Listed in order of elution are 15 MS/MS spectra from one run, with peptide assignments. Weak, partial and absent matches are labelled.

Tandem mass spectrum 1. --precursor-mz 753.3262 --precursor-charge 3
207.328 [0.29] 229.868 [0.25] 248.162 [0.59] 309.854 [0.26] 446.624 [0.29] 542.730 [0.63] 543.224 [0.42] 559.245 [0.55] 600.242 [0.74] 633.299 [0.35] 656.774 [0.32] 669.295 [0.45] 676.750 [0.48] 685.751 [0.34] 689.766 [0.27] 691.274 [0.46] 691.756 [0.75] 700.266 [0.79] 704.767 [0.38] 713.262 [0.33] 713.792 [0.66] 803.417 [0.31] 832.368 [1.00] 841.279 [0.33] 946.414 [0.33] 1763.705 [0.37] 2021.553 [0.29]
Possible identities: {"RPDNADYHDDLNPENEDTK": "highly likely"}
Annotation: 248.16 [y2]; 946.41 [y8]; 669.30 [b6]; 832.37 [b7]; 542.73 [b9++]; 600.24 [b10++]; 656.77 [b11++]; 713.79 [b12++]

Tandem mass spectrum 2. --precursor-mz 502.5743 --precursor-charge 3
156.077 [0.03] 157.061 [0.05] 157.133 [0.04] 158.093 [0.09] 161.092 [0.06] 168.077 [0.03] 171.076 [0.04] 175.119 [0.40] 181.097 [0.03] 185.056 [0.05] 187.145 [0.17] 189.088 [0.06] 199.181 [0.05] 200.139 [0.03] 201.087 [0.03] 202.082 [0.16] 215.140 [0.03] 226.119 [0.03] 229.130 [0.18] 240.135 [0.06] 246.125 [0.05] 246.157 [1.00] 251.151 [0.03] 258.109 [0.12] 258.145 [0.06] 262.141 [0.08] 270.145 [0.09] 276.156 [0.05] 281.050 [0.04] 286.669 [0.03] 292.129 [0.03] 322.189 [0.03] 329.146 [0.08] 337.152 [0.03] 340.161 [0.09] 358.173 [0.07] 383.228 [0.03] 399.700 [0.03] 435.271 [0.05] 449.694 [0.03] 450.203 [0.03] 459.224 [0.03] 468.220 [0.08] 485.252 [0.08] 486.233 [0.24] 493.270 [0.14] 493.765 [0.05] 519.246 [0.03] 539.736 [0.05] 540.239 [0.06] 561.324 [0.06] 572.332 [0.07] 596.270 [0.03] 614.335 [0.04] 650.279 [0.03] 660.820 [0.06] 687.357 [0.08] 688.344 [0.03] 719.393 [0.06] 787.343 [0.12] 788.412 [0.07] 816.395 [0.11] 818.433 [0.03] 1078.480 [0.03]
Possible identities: {"SNLLYQHMNEEK": "highly likely"}
Annotation: 276.16 [y2]; 519.25 [y4]; 650.28 [y5]; 787.34 [y6]; 1078.48 [y8]; 539.74 [y8++]; 596.27 [y9++]; 202.08 [b2]; 258.15 [y2-H2O]; 449.69 [y7-NH3++]; 185.06 [b2-NH3]; 540.24 [y8++ 13C]

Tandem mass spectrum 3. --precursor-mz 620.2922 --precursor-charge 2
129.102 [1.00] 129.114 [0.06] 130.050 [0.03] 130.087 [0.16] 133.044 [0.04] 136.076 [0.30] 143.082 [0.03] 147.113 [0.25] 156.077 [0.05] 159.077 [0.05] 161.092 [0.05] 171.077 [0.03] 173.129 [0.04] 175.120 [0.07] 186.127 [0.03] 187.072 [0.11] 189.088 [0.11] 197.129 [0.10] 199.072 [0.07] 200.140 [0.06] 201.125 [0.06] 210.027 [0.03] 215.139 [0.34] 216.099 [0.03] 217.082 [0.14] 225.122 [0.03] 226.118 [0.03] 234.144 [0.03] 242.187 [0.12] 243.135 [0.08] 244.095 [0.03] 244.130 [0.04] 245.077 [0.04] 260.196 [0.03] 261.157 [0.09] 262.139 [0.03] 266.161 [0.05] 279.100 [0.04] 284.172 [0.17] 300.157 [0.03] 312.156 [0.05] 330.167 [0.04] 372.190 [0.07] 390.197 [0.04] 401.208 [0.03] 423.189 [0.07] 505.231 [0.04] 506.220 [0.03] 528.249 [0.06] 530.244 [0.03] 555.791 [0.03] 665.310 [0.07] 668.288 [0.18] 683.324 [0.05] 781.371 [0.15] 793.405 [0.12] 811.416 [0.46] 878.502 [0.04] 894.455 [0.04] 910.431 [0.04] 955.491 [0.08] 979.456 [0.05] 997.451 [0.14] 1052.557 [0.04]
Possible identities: {"ELSEIYDENK": "almost certain"}
Annotation: 147.11 [y1]; 261.16 [y2]; 390.20 [y3]; 505.23 [y4]; 668.29 [y5]; 781.37 [y6]; 910.43 [y7]; 997.45 [y8]; 243.14 [b2]; 330.17 [b3]; 129.10 [y1-H2O]; 130.09 [y1-NH3]; 244.13 [y2-NH3]; 372.19 [y3-H2O]; 979.46 [y8-H2O]; 225.12 [b2-H2O]; 312.16 [b3-H2O]; 215.14 [a2]; 136.08 [imm Y]

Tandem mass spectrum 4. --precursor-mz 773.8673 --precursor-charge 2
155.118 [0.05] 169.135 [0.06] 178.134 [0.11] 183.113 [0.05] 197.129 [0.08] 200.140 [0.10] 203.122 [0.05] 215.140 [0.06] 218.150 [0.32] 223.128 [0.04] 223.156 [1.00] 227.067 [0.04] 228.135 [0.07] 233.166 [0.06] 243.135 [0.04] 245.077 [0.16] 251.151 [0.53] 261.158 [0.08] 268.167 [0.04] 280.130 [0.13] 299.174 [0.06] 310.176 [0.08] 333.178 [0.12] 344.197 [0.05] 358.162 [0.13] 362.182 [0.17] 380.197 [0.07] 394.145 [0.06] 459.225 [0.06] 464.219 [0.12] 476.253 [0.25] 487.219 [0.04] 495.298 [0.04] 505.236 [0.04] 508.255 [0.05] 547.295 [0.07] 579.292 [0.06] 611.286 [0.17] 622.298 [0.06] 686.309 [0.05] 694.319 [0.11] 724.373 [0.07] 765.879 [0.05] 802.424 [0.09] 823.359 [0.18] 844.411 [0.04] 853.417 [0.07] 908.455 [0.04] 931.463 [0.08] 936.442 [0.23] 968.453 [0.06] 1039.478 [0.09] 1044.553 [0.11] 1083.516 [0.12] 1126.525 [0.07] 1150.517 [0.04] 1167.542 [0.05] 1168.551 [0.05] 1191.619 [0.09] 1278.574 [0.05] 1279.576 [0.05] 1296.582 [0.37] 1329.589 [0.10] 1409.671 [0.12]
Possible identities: {"HIEQADELFMDAK": "almost certain"}
Annotation: 218.15 [y2]; 333.18 [y3]; 464.22 [y4]; 611.29 [y5]; 724.37 [y6]; 853.42 [y7]; 968.45 [y8]; 1039.48 [y9]; 1167.54 [y10]; 1296.58 [y11]; 1409.67 [y12]; 251.15 [b2]; 380.20 [b3]; 508.26 [b4]; 579.29 [b5]; 694.32 [b6]; 823.36 [b7]; 936.44 [b8]; 1083.52 [b9]; 1329.59 [b11]; 200.14 [y2-H2O]; 1150.52 [y10-NH3]; 1278.57 [y11-H2O]; 362.18 [b3-H2O]; 223.16 [a2]; 908.46 [a8]; 215.14 [internal IE-CO]; 227.07 [internal DE-H2O]; 243.14 [internal IE]; 245.08 [internal DE]; 358.16 [internal DEL]; 394.15 [internal FMD]; 1168.55 [y10 13C]; 1279.58 [y11-H2O 13C]

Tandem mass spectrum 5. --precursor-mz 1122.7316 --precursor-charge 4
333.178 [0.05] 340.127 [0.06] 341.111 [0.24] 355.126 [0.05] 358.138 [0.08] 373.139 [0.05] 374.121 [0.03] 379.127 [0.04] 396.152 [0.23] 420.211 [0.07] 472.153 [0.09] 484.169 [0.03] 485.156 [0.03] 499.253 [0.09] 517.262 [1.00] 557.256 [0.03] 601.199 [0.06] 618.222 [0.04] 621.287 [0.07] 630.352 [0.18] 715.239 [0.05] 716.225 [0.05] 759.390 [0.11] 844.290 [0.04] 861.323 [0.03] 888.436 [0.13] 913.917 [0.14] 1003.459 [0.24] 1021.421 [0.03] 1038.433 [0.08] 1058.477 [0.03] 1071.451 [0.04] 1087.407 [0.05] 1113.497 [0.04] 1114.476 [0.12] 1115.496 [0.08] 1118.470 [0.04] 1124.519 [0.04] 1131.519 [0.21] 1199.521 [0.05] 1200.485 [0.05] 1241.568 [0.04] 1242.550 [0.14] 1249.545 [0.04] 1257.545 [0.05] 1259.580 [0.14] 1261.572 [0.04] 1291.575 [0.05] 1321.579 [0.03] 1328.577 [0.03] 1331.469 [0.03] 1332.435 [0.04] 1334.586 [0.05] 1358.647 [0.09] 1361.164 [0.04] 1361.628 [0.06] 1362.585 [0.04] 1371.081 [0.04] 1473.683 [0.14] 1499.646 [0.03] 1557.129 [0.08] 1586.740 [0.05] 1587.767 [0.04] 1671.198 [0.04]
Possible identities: {"QNDMEDQEDNEEYKFEEENKEDLLDVQQDEELPSEGK": "highly likely"}
Annotation: 333.18 [y3]; 420.21 [y4]; 517.26 [y5]; 630.35 [y6]; 759.39 [y7]; 888.44 [y8]; 1003.46 [y9]; 1131.52 [y10]; 1259.58 [y11]; 1358.65 [y12]; 1473.68 [y13]; 1586.74 [y14]; 358.14 [b3]; 618.22 [b5]; 1087.41 [b17++]; 499.25 [y5-H2O]; 1113.50 [y10-H2O]; 557.26 [y10-H2O++]; 1241.57 [y11-H2O]; 1242.55 [y11-NH3]; 621.29 [y11-H2O++]; 340.13 [b3-H2O]; 341.11 [b3-NH3]; 472.15 [b4-NH3]; 601.20 [b5-NH3]; 715.24 [b6-H2O]; 716.23 [b6-NH3]; 844.29 [b7-NH3]; 1557.13 [b25-NH3++]; 1118.47 [parent-NH3++++]; 355.13 [internal EDQ-H2O]; 373.14 [internal EDQ]; 374.12 [internal DEE]

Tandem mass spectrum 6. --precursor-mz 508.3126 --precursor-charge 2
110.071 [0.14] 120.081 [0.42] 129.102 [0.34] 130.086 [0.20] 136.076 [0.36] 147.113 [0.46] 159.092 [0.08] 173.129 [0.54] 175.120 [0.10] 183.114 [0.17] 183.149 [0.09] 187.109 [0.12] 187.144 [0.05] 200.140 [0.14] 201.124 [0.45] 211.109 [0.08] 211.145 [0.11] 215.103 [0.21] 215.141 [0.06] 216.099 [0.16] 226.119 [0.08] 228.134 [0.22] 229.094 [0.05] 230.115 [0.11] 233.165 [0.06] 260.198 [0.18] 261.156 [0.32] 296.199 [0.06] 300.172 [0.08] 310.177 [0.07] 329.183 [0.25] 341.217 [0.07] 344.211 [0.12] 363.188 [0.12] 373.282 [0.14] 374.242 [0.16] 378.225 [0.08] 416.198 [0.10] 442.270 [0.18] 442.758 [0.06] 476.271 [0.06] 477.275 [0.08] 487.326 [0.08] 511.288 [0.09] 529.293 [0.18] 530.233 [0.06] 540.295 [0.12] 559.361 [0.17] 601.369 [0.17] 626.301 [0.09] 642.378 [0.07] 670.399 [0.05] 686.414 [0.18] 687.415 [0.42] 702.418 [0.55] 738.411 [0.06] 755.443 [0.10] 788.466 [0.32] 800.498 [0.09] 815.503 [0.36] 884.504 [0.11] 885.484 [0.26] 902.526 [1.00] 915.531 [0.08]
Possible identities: {"ISITNLINK": "almost certain"}
Annotation: 147.11 [y1]; 261.16 [y2]; 374.24 [y3]; 487.33 [y4]; 601.37 [y5]; 702.42 [y6]; 815.50 [y7]; 902.53 [y8]; 201.12 [b2]; 642.38 [b6]; 129.10 [y1-H2O]; 130.09 [y1-NH3]; 183.11 [b2-H2O]; 296.20 [b3-H2O]; 511.29 [b5-H2O]; 173.13 [a2]; 187.14 [internal IT-CO]; 200.14 [internal NL-CO]; 215.14 [internal IT]; 216.10 [internal TN]; 228.13 [internal NL]; 329.18 [internal ITN]; 341.22 [internal NLI]; 442.27 [internal ITNL]

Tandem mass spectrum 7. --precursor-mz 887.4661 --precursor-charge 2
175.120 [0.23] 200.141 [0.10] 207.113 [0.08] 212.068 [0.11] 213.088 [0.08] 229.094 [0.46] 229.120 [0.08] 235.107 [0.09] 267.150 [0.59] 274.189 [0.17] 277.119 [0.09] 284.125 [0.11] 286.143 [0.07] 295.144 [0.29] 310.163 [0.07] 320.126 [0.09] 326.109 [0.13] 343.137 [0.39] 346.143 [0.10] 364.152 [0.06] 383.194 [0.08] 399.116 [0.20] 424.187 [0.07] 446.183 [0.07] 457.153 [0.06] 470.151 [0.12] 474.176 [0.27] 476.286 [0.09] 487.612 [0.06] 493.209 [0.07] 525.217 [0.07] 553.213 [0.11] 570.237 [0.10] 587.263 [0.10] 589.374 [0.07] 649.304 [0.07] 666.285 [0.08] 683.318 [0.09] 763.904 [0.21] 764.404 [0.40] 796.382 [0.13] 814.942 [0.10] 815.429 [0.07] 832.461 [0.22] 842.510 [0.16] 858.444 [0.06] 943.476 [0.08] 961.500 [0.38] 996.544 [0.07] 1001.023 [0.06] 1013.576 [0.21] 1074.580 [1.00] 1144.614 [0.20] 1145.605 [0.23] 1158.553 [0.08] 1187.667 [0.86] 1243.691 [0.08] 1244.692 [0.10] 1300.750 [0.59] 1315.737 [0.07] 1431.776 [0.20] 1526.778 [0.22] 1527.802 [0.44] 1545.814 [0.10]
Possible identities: {"NNNMLIIENEISTIR": "almost certain"}
Annotation: 175.12 [y1]; 476.29 [y4]; 589.37 [y5]; 832.46 [y7]; 961.50 [y8]; 1074.58 [y9]; 1187.67 [y10]; 1300.75 [y11]; 1431.78 [y12]; 1545.81 [y13]; 229.09 [b2]; 343.14 [b3]; 474.18 [b4]; 587.26 [b5]; 815.43 [y7-NH3]; 943.48 [y8-H2O]; 1527.80 [y13-H2O]; 764.40 [y13-H2O++]; 212.07 [b2-NH3]; 326.11 [b3-NH3]; 457.15 [b4-NH3]; 570.24 [b5-NH3]; 683.32 [b6-NH3]; 446.18 [a4]

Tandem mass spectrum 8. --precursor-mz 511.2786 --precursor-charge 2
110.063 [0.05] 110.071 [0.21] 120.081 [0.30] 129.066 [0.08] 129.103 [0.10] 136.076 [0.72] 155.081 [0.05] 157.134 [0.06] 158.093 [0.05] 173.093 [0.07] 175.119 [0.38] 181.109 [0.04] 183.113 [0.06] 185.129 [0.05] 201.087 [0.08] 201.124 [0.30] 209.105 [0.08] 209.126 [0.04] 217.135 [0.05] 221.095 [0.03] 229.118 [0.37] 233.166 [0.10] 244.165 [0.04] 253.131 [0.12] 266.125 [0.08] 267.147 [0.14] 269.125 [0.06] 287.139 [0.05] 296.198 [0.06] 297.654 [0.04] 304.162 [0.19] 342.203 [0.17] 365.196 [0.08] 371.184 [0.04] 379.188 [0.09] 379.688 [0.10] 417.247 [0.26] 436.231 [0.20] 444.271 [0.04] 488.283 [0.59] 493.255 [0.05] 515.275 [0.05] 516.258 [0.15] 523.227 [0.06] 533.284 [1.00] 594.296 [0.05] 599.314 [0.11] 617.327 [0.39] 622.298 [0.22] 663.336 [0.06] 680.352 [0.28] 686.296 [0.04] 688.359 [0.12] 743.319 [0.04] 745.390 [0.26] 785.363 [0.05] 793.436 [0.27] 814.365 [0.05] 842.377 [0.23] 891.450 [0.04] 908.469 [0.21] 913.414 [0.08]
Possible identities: {"LDLFPFNR": "almost certain"}
Annotation: 175.12 [y1]; 436.23 [y3]; 533.28 [y4]; 267.15 [y4++]; 680.35 [y5]; 793.44 [y6]; 908.47 [y7]; 229.12 [b2]; 342.20 [b3]; 158.09 [y1-NH3]; 515.28 [y4-H2O]; 516.26 [y4-NH3]; 201.12 [a2]; 120.08 [imm F]

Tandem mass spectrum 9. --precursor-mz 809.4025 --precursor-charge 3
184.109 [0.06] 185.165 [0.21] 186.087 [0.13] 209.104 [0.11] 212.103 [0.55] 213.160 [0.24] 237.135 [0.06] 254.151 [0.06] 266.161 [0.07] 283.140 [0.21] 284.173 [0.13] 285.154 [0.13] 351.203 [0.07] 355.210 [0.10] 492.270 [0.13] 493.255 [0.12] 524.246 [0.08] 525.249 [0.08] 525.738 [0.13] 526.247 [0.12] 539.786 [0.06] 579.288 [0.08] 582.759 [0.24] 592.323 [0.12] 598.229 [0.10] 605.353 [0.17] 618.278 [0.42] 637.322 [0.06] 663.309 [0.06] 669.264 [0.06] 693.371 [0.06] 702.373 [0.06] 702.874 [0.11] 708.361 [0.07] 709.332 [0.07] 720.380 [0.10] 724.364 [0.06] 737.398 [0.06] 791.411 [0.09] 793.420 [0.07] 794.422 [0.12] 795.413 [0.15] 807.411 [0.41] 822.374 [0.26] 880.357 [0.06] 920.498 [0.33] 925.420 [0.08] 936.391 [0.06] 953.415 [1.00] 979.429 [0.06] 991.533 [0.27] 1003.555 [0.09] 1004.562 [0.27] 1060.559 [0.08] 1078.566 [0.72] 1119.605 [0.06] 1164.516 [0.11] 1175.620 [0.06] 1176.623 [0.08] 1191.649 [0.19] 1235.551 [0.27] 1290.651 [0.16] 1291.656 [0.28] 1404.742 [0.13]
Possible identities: {"FLEELNNM[Oxidation]NNISFDIINEIK": "about even"}
Annotation: 991.53 [y8]; 1078.57 [y9]; 539.79 [y9++]; 1191.65 [y10]; 1060.56 [y9-H2O]

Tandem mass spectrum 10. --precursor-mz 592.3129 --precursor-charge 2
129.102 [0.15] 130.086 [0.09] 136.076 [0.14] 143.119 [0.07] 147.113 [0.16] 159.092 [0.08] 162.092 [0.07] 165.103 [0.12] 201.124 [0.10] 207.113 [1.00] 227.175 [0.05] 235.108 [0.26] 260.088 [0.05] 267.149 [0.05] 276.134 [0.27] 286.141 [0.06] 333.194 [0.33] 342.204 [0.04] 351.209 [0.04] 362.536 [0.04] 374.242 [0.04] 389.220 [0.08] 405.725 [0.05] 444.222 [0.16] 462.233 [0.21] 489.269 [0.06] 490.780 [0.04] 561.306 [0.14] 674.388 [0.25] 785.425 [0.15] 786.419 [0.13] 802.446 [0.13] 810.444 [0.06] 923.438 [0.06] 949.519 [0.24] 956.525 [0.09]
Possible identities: {"SFFQLVEWK": "almost certain"}
Annotation: 147.11 [y1]; 333.19 [y2]; 462.23 [y3]; 561.31 [y4]; 674.39 [y5]; 802.45 [y6]; 949.52 [y7]; 235.11 [b2]; 129.10 [y1-H2O]; 130.09 [y1-NH3]; 444.22 [y3-H2O]; 785.43 [y6-NH3]; 207.11 [a2]; 276.13 [internal FQ]; 342.20 [internal LVE]; 389.22 [internal FQL]; 159.09 [imm W]

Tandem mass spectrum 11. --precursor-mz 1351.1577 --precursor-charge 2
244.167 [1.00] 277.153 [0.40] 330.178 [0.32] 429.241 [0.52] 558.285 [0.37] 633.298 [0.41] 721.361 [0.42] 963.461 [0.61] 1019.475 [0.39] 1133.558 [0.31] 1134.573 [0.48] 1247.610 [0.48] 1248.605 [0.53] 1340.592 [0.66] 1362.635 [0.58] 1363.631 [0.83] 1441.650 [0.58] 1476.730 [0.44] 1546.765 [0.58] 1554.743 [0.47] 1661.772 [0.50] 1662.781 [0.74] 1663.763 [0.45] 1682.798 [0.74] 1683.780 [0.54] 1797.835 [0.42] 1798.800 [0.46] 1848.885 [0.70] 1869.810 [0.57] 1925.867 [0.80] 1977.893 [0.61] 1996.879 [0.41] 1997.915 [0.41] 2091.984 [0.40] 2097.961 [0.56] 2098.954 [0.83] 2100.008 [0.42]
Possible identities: {"LYTSFIESVDALDNGINQYEGQPK": "highly likely"}
Annotation: 244.17 [y2]; 429.24 [y4]; 558.29 [y5]; 721.36 [y6]; 963.46 [y8]; 1133.56 [y10]; 1247.61 [y11]; 1362.64 [y12]; 1546.77 [y14]; 1661.77 [y15]; 277.15 [b2]; 1248.61 [y11 13C]; 1363.63 [y12 13C]; 1662.78 [y15 13C]

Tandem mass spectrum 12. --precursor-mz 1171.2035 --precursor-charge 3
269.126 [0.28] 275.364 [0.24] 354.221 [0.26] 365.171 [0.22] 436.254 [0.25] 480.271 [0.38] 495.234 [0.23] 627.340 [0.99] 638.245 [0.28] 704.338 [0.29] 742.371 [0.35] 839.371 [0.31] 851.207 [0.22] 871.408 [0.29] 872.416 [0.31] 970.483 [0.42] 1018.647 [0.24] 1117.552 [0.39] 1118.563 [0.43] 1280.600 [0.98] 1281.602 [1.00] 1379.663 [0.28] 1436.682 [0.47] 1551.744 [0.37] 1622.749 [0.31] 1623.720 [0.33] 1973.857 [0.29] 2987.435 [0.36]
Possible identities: {"NGPIVSSFEASPDFYDYADGVYFVEDFPHAR": "highly likely"}
Annotation: 480.27 [y4]; 627.34 [y5]; 742.37 [y6]; 871.41 [y7]; 970.48 [y8]; 1117.55 [y9]; 1280.60 [y10]; 1379.66 [y11]; 1436.68 [y12]; 1551.74 [y13]; 1622.75 [y14]; 269.13 [b3]; 638.25 [internal PDFYD]; 872.42 [y7 13C]; 1118.56 [y9 13C]; 1281.60 [y10 13C]

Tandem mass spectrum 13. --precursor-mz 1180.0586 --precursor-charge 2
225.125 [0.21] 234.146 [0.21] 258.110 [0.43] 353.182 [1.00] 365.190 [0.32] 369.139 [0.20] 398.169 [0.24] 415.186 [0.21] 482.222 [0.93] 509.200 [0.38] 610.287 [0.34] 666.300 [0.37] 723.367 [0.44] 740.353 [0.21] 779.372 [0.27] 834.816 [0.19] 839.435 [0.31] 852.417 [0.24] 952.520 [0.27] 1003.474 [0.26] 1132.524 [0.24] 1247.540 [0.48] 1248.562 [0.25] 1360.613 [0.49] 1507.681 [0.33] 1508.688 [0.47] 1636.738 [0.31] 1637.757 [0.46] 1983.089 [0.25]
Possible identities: {"[Gln->pyro-Glu]-QLQEQLEFLDESHIWDMSK": "almost certain"}
Annotation: 234.15 [y2]; 365.19 [y3]; 666.30 [y5]; 779.37 [y6]; 1003.47 [y8]; 1132.52 [y9]; 1247.54 [y10]; 1360.61 [y11]; 1507.68 [y12]; 1636.74 [y13]; 225.13 [b2]; 353.18 [b3]; 482.22 [b4]; 610.29 [b5]; 723.37 [b6]; 852.42 [b7]; 258.11 [internal QE]; 1508.69 [y12 13C]

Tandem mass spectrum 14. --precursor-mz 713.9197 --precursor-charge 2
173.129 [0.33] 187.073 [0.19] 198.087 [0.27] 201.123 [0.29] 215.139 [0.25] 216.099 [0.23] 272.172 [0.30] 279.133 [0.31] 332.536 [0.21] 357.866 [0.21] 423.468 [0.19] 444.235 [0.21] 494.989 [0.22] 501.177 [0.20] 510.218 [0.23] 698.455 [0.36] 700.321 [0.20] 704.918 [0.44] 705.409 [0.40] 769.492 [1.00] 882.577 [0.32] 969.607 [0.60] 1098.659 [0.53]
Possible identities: {"QSLESIASLLLPR": "almost certain"}
Annotation: 272.17 [y2]; 698.46 [y6]; 769.49 [y7]; 882.58 [y8]; 969.61 [y9]; 1098.66 [y10]; 216.10 [b2]; 198.09 [b2-H2O]; 704.92 [parent-H2O++]; 705.41 [parent-NH3++]; 173.13 [internal SL-CO]; 201.12 [internal SL]

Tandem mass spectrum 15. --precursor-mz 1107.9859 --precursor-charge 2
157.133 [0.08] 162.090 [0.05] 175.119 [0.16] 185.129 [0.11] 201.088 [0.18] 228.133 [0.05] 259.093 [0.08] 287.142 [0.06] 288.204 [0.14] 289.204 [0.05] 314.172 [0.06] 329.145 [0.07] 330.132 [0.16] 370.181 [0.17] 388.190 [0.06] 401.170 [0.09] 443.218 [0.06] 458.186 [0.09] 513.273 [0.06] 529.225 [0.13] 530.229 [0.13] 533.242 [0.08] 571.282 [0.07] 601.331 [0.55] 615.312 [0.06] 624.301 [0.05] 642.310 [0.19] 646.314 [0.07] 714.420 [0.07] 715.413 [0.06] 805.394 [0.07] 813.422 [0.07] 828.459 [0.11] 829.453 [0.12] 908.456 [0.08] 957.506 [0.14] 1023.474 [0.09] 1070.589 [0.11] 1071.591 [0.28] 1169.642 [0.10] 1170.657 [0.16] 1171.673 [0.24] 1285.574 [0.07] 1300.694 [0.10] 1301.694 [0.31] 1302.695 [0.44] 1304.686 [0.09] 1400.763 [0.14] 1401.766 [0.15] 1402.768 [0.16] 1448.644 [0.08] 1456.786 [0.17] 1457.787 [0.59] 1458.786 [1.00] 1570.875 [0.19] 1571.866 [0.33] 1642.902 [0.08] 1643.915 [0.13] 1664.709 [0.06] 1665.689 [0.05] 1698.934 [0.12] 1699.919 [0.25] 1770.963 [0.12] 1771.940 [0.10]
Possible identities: {"[Acetyl]-MITYSEYFDDYVEDLNR": "highly likely"}
Annotation: 175.12 [y1]; 646.31 [y5]; 908.46 [y7]; 1023.47 [y8]; 1285.57 [y10]; 1448.64 [y11]; 1664.71 [y13]; 287.14 [b2]; 388.19 [b3]; 370.18 [b3-H2O]; 533.24 [b4-H2O]

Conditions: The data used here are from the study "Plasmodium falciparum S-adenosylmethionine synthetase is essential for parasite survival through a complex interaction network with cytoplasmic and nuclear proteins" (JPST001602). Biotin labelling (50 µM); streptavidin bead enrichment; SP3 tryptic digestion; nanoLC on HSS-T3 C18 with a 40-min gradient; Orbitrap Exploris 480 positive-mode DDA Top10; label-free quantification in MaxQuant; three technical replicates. Sample conditions: organism: Plasmodium falciparum; strain: NF54; extract: streptavidin pull-down of biotinylated proteins; method: nanoLC-MS/MS Orbitrap Exploris 480 DDA positive mode. Protein digestion was performed with trypsin. Peptide fragmentation: HCD.